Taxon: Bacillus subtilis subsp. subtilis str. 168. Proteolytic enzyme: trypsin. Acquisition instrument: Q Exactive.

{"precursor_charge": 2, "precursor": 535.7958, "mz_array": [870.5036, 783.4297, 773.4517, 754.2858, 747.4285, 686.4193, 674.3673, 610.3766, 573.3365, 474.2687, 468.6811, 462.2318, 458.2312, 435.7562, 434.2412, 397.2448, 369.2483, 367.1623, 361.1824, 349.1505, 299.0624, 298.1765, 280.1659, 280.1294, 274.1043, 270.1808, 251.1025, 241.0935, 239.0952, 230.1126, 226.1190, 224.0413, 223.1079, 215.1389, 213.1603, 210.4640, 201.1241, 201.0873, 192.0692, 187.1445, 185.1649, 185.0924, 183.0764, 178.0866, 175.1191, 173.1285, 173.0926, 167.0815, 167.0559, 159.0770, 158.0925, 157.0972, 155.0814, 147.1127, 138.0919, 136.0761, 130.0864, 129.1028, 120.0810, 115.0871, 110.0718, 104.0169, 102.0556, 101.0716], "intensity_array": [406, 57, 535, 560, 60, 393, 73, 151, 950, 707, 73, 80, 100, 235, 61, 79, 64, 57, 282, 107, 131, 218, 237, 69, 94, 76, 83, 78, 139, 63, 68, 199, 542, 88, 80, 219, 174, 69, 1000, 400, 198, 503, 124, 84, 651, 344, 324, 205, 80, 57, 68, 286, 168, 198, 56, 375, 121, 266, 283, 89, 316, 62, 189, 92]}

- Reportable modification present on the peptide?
  Modifications to report: none.

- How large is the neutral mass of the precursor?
  In daltons, 1069.577, from (m/z − 1.00728) × 2.

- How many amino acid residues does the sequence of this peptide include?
  Length: 10 residues.

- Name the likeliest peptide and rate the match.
  EAPSIVIADR
Posterior probability: 0.99

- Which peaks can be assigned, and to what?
  573.3365 -> y5 | 474.2687 -> y4 | 175.1191 -> y1 | 773.4517 -> y7 | 870.5036 -> y8 | 686.4193 -> y6 | 173.0926 -> a2 | 361.1824 -> y3 | 280.1659 -> int. PSI-H2O | 435.7562 -> y8²⁺ | 298.1765 -> int. PSI | 102.0556 -> a1 | 183.0764 -> b2-H2O | 397.2448 -> int. PSIV | 201.0873 -> b2 | 280.1294 -> b3-H2O | 158.0925 -> y1-NH3 | 367.1623 -> b4-H2O